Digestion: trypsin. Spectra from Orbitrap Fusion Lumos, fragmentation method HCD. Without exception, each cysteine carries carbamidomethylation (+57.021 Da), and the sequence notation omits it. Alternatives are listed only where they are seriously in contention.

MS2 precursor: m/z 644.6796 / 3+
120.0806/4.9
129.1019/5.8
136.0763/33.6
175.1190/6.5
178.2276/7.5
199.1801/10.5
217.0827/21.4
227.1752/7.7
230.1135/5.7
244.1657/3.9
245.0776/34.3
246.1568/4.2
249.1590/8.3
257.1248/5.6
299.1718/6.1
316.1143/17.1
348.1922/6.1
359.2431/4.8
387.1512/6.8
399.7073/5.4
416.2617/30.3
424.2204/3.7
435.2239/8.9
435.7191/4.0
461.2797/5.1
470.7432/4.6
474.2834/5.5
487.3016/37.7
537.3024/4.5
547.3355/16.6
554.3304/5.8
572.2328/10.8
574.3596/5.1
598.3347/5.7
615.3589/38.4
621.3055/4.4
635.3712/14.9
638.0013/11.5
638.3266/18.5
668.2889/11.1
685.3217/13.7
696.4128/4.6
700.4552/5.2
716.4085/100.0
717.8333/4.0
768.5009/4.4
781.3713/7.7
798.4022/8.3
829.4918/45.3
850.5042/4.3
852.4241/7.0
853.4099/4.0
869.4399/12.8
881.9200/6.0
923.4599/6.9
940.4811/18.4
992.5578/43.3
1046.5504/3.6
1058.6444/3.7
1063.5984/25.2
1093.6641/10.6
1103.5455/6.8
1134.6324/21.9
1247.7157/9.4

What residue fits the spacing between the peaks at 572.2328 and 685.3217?
The residue matching the gap of 113.0889 is leucine or isoleucine (L/I), residue mass 113.0841.

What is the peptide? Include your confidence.
DEAANALLAAYITQAGLAR [0.99]

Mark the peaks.
175.12 y1+ | 246.16 y2+ | 359.24 y3+ | 416.26 y4+ | 487.30 y5+ | 615.36 y6+ | 716.41 y7+ | 829.49 y8+ | 992.56 y9+ | 1063.60 y10+ | 1134.63 y11+ | 1247.72 y12+ | 245.08 b2+ | 316.11 b3+ | 387.15 b4+ | 572.23 b6+ | 685.32 b7+ | 798.40 b8+ | 869.44 b9+ | 940.48 b10+ | 1103.55 b11+ | 598.33 y6-NH3+ | 668.29 b7-NH3+ | 781.37 b8-NH3+ | 923.46 b10-NH3+ | 217.08 a2+ | 199.18 LL-CO internal | 227.18 LL internal | 230.11 TQ internal | 257.12 AAN internal | 299.17 NAL internal | 348.19 AYI internal | 136.08 imm Y

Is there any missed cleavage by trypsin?
It has none.

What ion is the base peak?
The identity of the m/z 716.4085 peak is y7+: the last 7 residues (TQAGLAR), charge 1+.

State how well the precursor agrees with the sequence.
A theoretical m/z of 644.6777 puts the error at +3.0 ppm.